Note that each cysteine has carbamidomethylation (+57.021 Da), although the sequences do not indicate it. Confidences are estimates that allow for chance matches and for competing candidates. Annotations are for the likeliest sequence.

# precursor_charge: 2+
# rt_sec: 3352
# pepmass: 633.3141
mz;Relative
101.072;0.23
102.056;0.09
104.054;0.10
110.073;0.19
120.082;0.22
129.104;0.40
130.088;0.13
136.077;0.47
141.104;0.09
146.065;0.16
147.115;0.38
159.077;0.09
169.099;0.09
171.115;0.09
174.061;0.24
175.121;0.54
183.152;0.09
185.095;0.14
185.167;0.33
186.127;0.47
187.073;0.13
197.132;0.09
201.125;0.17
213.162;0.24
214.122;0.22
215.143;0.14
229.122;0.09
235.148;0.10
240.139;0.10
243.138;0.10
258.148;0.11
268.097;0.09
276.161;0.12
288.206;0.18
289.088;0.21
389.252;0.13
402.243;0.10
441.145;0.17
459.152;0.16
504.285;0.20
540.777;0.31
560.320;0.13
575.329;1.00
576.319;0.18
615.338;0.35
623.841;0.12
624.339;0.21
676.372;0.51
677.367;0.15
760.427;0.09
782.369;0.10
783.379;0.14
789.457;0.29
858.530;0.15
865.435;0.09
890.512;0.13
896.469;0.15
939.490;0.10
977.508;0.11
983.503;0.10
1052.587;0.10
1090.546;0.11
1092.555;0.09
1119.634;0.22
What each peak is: y1 = 175.12 | y2 = 288.21 | y4 = 504.29 | y5 = 575.33 | y6 = 676.37 | y7 = 789.46 | y8 = 890.51 | y10 = 1092.56 | b1 = 174.06 | b2 = 289.09 | a1 = 146.07 | imm E = 102.06 | imm M = 104.05
Proposed sequence: (+42.01)-MDSTLTASEIR
Confidence in the match: near certain, 99%
Other possibilities: none
Formula: C51H88N14O21S; Bonds covered: 9 of 10; Protein's organism: Homo sapiens

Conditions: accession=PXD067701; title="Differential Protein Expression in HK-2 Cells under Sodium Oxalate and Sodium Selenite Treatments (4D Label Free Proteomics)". Species sampled: Homo sapiens. Conditions of this sample: strain: HK-2; material: cells. Digestion: trypsin. Fragmentation was carried out by HCD, with Q Exactive as the instrument.